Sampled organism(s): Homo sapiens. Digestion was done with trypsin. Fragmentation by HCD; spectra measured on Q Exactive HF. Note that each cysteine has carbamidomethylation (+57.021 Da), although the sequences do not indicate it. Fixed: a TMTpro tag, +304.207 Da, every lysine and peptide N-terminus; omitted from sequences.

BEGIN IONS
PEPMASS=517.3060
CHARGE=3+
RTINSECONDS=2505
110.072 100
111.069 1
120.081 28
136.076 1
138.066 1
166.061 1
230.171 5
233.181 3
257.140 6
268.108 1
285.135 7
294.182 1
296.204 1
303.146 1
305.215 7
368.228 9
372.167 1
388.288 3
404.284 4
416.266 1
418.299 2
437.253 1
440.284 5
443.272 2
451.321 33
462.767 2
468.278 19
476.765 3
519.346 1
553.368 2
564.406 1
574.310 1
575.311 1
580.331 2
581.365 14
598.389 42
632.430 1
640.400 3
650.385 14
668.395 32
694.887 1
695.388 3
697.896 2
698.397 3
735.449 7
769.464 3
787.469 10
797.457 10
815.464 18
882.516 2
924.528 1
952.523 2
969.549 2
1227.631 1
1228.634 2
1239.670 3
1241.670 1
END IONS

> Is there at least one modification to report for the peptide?
Modifications to report: none.

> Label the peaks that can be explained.
110.07: imm(H)
598.39: y2
451.32: y1
668.40: b3
120.08: imm(F)
468.28: b1
815.46: b4
581.37: b2
650.39: b3-18
787.47: a4
797.46: b4-18
368.23: y3^2
285.14: int FH
735.45: y3
305.22: tag ion
257.14: int FH-28
440.28: a1
640.40: a3
476.77: b5^2
553.37: a2
969.55: y5
952.52: b5
882.52: y4
924.53: a5
136.08: imm(Y)
372.17: int SFH

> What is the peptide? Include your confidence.
YLSFHFK, probability 0.99

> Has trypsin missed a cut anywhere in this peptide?
No, none.

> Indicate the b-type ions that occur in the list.
b1, b2, b3, b4 and b5.